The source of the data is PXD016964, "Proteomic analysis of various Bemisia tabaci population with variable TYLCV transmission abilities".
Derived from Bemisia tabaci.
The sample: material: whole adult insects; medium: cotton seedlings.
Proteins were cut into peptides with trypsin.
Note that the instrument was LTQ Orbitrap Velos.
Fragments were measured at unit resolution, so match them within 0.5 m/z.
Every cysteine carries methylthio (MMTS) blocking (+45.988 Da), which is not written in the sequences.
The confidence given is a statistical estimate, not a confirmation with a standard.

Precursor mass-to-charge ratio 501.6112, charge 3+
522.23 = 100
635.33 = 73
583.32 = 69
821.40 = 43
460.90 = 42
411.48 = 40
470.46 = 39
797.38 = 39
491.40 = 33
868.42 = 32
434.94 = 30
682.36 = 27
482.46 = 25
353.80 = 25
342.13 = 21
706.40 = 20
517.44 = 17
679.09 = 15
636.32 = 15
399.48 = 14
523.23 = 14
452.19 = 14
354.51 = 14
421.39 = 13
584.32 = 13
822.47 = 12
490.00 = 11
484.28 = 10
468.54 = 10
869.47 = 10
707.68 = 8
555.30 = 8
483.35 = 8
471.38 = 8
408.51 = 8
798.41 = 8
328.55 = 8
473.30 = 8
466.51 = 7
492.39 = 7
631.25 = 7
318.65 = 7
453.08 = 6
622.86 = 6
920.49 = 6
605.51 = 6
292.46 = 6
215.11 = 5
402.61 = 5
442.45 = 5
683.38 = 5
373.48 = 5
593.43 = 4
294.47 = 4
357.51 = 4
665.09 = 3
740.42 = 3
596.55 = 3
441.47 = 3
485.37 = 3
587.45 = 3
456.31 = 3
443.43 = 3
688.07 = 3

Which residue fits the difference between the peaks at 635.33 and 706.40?
Observed difference: 71.07. Matching residue: alanine (A). Residue mass: 71.04.

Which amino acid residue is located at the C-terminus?
That is lysine (K).

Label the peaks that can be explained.
y4 522.23, y5 635.33, b6 583.32, y7 821.40, y8++ 460.90, y7++ 411.48, b8 797.38, b10++ 491.40, b9 868.42, b9++ 434.94, b7 682.36, b10-H2O++ 482.46, y6++ 353.80, b7++ 342.13, y6 706.40, y9++ 517.44, b13++ or y12-H2O++ 679.09, y5 iso1 636.32, b8++ 399.48, y4 iso1 523.23, b6 iso1 584.32, y7 iso1 822.47, b9 iso1 869.47, a6 555.30, b8 iso1 798.41, y11++ 631.25, y8 920.49, b7 iso1 683.38, y12++ 688.07

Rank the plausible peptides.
{"AGIDIIVDALNNFK": 0.99}

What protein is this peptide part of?
Ornithine aminotransferase (A0A7S5LIY3), residues 453 to 466 (shared; other genes: 1).